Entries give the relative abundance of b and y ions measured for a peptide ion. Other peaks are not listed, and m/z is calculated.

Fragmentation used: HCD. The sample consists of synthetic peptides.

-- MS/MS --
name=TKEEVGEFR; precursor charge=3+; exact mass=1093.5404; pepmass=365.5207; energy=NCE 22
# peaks
508.251  1000 [y4], 322.187  460 [y2], 488.235  420 [b4], 451.230  190 [y3], 497.254  80 [y8 2+]
254.629  70 [y4 2+], 230.150  50 [b2], 175.119  40 [y1], 587.304  40 [b5], 244.621  30 [b4 2+]
294.155  30 [b5 2+], 304.164  30 [y5 2+], 359.193  30 [b3], 607.320  30 [y5], 387.187  20 [b7 2+]
644.325  20 [b6]

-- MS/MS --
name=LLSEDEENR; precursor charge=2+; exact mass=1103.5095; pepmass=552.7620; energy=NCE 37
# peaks
878.349  1000 [y7], 547.247  270 [y4], 662.274  230 [y5], 289.162  160 [y2], 991.433  140 [y8]
227.175  130 [b2], 791.317  120 [y6], 175.119  90 [y1], 418.204  80 [y3], 314.207  10 [b3]

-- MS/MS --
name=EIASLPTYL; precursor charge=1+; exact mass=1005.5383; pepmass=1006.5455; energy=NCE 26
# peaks
493.266  1000 [y4], 295.165  90 [y2], 401.203  90 [b4], 514.287  60 [b5], 606.350  60 [y5]
243.134  30 [b2], 314.171  20 [b3], 396.213  20 [y3]

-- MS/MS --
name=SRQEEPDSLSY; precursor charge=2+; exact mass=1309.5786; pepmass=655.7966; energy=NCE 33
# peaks
630.284  1000 [b5], 929.396  920 [b8], 269.113  910 [y2], 182.081  750 [y1], 842.364  710 [b7]
1042.480  490 [b9], 501.242  220 [b4], 465.202  200 [b8 2+], 1129.512  160 [b10], 565.260  80 [b10 2+]
681.309  80 [y6], 244.140  50 [b2], 521.744  50 [b9 2+], 372.199  40 [b3], 612.281  30 [y10 2+]
727.337  30 [b6], 382.197  20 [y3], 421.686  20 [b7 2+]

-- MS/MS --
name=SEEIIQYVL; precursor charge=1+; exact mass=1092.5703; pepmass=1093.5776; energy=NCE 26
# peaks
863.415  1000 [b7], 459.209  960 [b4], 962.483  600 [b8], 572.293  520 [b5], 346.124  500 [b3]
700.351  430 [b6], 522.292  250 [y4], 217.082  90 [b2]

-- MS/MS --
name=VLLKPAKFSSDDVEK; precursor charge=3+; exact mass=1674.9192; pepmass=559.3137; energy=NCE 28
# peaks
732.391  1000 [y13 2+], 611.801  920 [y11 2+], 213.160  480 [b2], 779.342  450 [y7], 675.849  400 [y12 2+]
788.933  320 [y14 2+], 692.310  220 [y6], 926.410  190 [y8], 651.359  170 [b12 2+], 147.113  140 [y1]
1222.595  140 [y11], 449.300  130 [b8 2+], 463.709  130 [y8 2+], 375.224  110 [y3], 750.524  110 [b7]
765.414  90 [b14 2+], 326.244  80 [b3], 527.756  80 [y9 2+], 276.155  70 [y2], 490.251  50 [y4]
593.845  50 [b11 2+], 605.278  50 [y5], 454.339  40 [b4], 492.816  40 [b9 2+], 700.893  40 [b13 2+]
622.429  30 [b6], 1054.505  30 [y9], 375.765  20 [b7 2+], 563.275  20 [y10 2+], 1125.542  10 [y10]

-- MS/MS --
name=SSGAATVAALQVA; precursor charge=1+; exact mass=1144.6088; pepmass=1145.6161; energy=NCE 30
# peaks
716.357  1000 [b9], 645.320  812 [b8], 374.167  623 [b5], 574.283  528 [b7], 829.441  453 [b10]
475.215  415 [b6], 303.130  189 [b4], 957.500  189 [b11], 1056.568  151 [b12], 317.182  132 [y3]